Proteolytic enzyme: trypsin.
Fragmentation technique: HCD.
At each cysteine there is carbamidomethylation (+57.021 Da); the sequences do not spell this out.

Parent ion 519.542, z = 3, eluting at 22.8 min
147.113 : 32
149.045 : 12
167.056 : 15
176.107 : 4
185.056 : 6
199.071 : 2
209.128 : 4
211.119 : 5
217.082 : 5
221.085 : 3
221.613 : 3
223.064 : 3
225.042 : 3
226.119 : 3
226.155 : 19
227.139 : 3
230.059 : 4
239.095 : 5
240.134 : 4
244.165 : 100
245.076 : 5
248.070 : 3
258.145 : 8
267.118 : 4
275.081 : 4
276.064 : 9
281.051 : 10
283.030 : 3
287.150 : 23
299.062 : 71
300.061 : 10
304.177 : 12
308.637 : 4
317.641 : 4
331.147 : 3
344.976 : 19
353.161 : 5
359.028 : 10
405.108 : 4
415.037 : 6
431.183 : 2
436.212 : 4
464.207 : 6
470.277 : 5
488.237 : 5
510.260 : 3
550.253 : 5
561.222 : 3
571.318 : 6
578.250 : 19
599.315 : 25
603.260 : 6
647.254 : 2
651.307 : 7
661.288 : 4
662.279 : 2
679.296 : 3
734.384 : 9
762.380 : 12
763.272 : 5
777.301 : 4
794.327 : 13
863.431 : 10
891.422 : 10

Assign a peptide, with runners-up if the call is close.
FRCNTDCDEDPK (99%)

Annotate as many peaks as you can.
244.165: y2; 147.113: y1; 287.150: b2-NH3; 226.155: y2-H2O; 578.250: b4; 794.327: b6; 304.177: b2; 651.307: a5; 464.207: b3; 603.260: y5; 550.253: a4; 488.237: y4; 405.108: int. CDE; 661.288: b5-H2O; 777.301: b6-NH3; 436.212: a3; 679.296: b5; 331.147: b5-H2O++; 227.139: y2-NH3; 561.222: b4-NH3; 431.183: int. RCN

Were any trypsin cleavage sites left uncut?
1 missed: after R2.